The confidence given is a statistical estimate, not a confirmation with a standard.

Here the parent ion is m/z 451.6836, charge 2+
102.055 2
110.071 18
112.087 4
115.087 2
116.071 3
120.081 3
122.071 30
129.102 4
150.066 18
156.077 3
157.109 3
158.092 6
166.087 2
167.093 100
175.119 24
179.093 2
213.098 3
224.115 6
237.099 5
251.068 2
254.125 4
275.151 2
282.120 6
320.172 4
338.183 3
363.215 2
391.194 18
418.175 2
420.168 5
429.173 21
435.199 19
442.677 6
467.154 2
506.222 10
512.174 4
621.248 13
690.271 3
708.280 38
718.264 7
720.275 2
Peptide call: H(cam)SDDSER 0.55 / (cam)-HSDDSER 0.35
Source protein: Filaggrin (FLG, P20930)
Species: Homo sapiens
Precursor neutral mass: 901.353 Da
Identified fragments for the leading candidate: 175.119 y1+, 391.194 y3+, 506.222 y4+, 621.248 y5+, 708.280 y6+, 282.120 b2+, 512.174 b4+, 157.109 y1-H2O+, 158.092 y1-NH3+, 690.271 y6-H2O+, 167.093 a1+, 254.125 a2+, 442.677 p-H2O++, 102.055 Imm-E, 110.071 Imm-H, 112.087 Imm-R-NH3

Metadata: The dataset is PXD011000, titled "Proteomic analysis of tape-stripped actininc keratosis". The biological material was derived from Homo sapiens. Conditions of this sample: material: skin stratum corneum (tape strip); clinical group: actinic keratosis lesion. Proteolysis: trypsin. Fragmentation: HCD; instrument: Q Exactive.